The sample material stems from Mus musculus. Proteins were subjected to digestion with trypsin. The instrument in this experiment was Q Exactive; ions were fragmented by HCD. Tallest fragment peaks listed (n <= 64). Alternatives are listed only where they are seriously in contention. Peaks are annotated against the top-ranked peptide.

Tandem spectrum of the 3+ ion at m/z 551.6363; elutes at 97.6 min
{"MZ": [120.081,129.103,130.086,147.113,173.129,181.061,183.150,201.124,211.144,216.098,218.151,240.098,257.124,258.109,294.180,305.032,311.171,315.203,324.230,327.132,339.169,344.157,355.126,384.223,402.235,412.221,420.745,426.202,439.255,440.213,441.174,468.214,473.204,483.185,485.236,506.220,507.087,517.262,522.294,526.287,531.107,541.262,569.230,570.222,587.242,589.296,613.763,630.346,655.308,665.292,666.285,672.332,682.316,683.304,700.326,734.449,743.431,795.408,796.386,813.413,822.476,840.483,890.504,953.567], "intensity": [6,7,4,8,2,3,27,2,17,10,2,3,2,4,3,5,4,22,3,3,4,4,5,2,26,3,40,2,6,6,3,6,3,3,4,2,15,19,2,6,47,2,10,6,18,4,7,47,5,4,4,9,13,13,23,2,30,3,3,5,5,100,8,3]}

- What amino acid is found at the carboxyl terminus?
  Residue: lysine (K).

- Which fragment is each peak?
  - 147.113: y_1
- 218.151: y_2
- 315.203: y_3
- 402.235: y_4
- 517.262: y_5
- 630.346: y_6
- 743.431: y_7
- 840.483: y_8
- 420.745: y_8++
- 953.567: y_9
- 216.098: b_2
- 344.157: b_3
- 473.204: b_4
- 587.242: b_6
- 700.326: b_7
- 813.413: b_8
- 129.103: y_1-H2O
- 130.086: y_1-NH3
- 201.124: y_2-NH3
- 384.223: y_4-H2O
- 822.476: y_8-H2O
- 327.132: b_3-NH3
- 569.230: b_6-H2O
- 682.316: b_7-H2O
- 683.304: b_7-NH3
- 795.408: b_8-H2O
- 796.386: b_8-NH3
- 672.332: a_7
- 183.150: internal LP-CO
- 211.144: internal LP
- 240.098: internal QE-H2O
- 257.124: internal QQ
- 258.109: internal QE
- 324.230: internal ILP
- 439.255: internal PLLD
- 526.287: internal PLLDS

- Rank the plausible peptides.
  SQQEGGILPLLDSPAK [0.99]